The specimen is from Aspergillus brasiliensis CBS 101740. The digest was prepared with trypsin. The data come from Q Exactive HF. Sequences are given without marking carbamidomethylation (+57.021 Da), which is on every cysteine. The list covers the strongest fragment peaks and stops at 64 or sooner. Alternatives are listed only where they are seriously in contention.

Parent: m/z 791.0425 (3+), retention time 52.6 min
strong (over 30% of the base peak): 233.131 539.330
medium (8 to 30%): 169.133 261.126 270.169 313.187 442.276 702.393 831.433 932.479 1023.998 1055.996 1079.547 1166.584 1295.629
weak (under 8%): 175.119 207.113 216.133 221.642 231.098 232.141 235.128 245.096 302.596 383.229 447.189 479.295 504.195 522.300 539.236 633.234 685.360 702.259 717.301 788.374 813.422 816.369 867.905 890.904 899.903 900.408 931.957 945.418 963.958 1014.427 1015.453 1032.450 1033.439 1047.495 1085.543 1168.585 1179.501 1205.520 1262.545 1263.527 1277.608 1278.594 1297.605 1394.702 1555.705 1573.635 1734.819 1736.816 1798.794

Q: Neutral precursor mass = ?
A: Take the m/z, subtract 1.00728, multiply what remains by 3, and you get 2370.106 Da.

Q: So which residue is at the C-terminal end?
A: R = arginine.

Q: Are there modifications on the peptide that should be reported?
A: Yes, the peptide bears oxidation on M1 and oxidation on M7.

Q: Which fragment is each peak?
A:
y1 +R: 175.119
y2 +G: 232.141
y4 +PL: 442.276
y4 2+: 221.642
y5 +P: 539.330
y5 2+: 270.169
y6 +Y: 702.393
y7 +E: 831.433
y8 +T: 932.479
y9 +F: 1079.547
y10 +S: 1166.584
y11 +E: 1295.629
y12 +V: 1394.702
y15 +PM(ox)C: 1798.794
y15 2+: 899.903
y16 2+ +K: 963.958
y18 2+ +PS: 1055.996
b2 +M(ox)I: 261.126
b10: 1205.520
y5-NH3: 522.300
y6-NH3: 685.360
y7-H2O: 813.422
y11-H2O: 1277.608
y11-NH3: 1278.594
y15-CH4SO: 1734.819
y15-CH4SO 2+: 867.905
y15-H2O 2+: 890.904
y16-CH4SO 2+: 931.957
y18-CH4SO 2+: 1023.998
y18-NH3 2+: 1047.495
a2: 233.131
int. SK: 216.133
int. TE: 231.098
int. PM(ox): 245.096
int. PSK: 313.187
int. PM(ox)CV: 504.195
int. PM(ox)CVE: 633.234
int. PSKPM(ox)C: 717.301
y15 2+ 13C: 900.408

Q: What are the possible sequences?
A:
1) M(ox)IPSKPM(ox)CVESFTEYPPLGR, secure, 99%

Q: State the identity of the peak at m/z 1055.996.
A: The signal at m/z 1055.996 is annotated y18 2+: the last 18 residues (PSKPMCVESFTEYPPLGR), charge 2+.

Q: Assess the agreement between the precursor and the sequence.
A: The m/z should be 791.0425 in theory, so the error is -0.1 ppm.

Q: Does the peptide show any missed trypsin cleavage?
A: No.

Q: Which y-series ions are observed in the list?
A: y1, y2, y4, y5, y6, y7, y8, y9, y10, y11, y12, y15, y16 and y18.